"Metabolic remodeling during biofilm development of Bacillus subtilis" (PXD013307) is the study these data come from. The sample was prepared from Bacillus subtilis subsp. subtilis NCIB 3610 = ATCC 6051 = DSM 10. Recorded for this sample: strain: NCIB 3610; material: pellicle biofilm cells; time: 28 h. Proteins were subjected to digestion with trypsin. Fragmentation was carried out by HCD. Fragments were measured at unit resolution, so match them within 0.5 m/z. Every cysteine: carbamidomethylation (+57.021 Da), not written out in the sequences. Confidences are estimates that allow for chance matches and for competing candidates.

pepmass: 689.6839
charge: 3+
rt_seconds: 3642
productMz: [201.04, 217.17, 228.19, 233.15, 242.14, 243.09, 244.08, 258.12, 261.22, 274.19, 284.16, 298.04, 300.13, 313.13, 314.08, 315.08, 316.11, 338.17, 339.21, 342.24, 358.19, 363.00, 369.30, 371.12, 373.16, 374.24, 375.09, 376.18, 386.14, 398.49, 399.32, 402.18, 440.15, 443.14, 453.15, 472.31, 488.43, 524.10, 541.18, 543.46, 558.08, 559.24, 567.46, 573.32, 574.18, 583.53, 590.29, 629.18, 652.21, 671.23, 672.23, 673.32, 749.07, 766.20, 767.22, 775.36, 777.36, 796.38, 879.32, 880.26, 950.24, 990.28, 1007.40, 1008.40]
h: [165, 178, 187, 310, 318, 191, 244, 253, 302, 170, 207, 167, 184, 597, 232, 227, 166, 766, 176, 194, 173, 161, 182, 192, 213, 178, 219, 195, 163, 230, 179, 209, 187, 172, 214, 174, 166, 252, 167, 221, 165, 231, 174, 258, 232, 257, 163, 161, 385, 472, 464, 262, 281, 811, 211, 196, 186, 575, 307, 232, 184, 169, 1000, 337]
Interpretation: AIQIFDSWVGALNQADYR - 99%
Modified residues: none; Chemical formula: C94H139N25O28; Theoretical neutral mass: 2066.0221 Da; Protein: Uroporphyrinogen decarboxylase (hemE, P32395); Taxon: Bacillus subtilis; Observed mass: 2066.030 Da; Stretches of unproven order: A1-Q3, I4-F5, D6-S7, W8-V9, Y17-R18
Marked peaks:
m/z 313.13: b3
m/z 338.17: y2
m/z 440.15: y7^2+
m/z 453.15: y3
m/z 524.10: y4
m/z 559.24: b10^2+
m/z 573.32: b5
m/z 652.21: y5
m/z 671.23: b6-NH3
m/z 766.20: y6
m/z 767.22: y6 isotope
m/z 775.36: b7
m/z 879.32: y7
m/z 950.24: y8
m/z 1007.40: y9
m/z 1008.40: y9 isotope